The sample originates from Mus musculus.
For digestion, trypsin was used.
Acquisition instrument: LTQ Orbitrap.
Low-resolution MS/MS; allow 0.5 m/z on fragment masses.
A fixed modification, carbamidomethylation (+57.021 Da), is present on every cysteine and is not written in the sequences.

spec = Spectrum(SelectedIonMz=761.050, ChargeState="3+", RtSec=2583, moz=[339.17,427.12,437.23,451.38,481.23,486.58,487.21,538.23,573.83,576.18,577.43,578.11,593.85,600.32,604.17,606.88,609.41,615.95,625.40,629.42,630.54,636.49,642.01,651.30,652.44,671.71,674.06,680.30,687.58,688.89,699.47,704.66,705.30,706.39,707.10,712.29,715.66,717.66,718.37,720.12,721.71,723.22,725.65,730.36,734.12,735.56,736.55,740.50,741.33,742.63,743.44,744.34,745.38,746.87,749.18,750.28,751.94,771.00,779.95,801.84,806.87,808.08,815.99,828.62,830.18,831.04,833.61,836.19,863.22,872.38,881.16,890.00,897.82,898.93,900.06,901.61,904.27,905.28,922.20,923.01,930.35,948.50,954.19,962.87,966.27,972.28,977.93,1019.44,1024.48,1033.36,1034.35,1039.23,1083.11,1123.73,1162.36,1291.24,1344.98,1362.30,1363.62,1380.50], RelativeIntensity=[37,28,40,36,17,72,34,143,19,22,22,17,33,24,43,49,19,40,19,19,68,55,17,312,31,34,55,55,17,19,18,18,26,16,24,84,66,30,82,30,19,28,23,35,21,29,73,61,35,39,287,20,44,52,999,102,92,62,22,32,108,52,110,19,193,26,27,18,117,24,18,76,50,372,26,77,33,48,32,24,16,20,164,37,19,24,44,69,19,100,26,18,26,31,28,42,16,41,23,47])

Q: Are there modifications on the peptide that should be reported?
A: Yes (a heavy SILAC label on R19).

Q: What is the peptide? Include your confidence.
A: ENLQHTQAEEEAHLLTQQR(+6) 0.99

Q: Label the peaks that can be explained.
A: 437.23: y3; 538.23: y4; 651.30: y5; 901.61: y7; 779.95: y13++; 830.18: y14++; 898.93: y15++; 1019.44: y17++; 718.37: y18+++; 723.22: b6; 1380.50: b12; 815.99: b14++; 872.38: b15++; 954.19: y16-H2O++; 705.30: b6-H2O; 1033.36: b9-H2O; 806.87: b14-H2O++; 863.22: b15-H2O++; 652.44: y5 13C; 1034.35: b9-H2O 13C

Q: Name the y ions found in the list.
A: y3, y4, y5, y7, y13, y14, y15, y17 and y18.

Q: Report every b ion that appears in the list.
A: b6, b12, b14 and b15.